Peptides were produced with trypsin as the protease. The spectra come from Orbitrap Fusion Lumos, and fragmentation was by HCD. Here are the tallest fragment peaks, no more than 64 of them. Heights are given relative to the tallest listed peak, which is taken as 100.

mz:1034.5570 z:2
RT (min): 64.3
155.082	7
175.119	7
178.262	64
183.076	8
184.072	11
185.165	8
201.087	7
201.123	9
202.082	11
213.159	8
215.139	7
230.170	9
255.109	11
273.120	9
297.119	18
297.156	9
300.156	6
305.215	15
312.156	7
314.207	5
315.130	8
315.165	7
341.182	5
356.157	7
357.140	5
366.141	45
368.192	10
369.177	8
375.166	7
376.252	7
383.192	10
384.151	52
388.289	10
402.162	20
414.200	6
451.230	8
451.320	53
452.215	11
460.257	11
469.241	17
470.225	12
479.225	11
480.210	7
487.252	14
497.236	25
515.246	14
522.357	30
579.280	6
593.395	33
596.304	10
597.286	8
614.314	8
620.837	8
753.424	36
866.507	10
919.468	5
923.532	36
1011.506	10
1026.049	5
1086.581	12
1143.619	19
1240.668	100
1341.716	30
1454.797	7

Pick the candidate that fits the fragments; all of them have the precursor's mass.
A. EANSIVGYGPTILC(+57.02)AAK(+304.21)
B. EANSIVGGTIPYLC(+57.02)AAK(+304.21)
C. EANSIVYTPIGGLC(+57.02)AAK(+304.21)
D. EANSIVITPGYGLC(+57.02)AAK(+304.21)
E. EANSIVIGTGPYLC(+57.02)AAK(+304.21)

D (EANSIVITPGYGLC(+57.02)AAK(+304.21)). b and y ions matched to peaks: 11 for A, 11 for B, 12 for C, 16 for D and 12 for E.

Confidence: near certain
Fragment assignments: 155.082 -> int PG, 183.076 -> b2-H2O, 184.072 -> int NS-H2O, 185.165 -> int IV-CO, 201.087 -> b2, 201.123 -> int SI, 202.082 -> int NS, 213.159 -> int IV, 215.139 -> int IT, 255.109 -> int ANS-H2O, 273.120 -> int ANS, 297.119 -> b3-H2O, 297.156 -> int NSI-H2O, 305.215 -> tag ion, 314.207 -> int VIT, 315.130 -> b3, 315.165 -> int NSI, 375.166 -> int PGYG, 384.151 -> b4-H2O, 402.162 -> b4, 451.320 -> y1, 487.252 -> a5, 497.236 -> b5-H2O, 515.246 -> b5, 522.357 -> y2, 593.395 -> y3, 596.304 -> b6-H2O, 597.286 -> b6-NH3, 614.314 -> b6, 620.837 -> y9²⁺, 753.424 -> y4, 866.507 -> y5, 923.532 -> y6, 1026.049 -> parent-NH3²⁺, 1143.619 -> y8, 1240.668 -> y9, 1341.716 -> y10, 1454.797 -> y11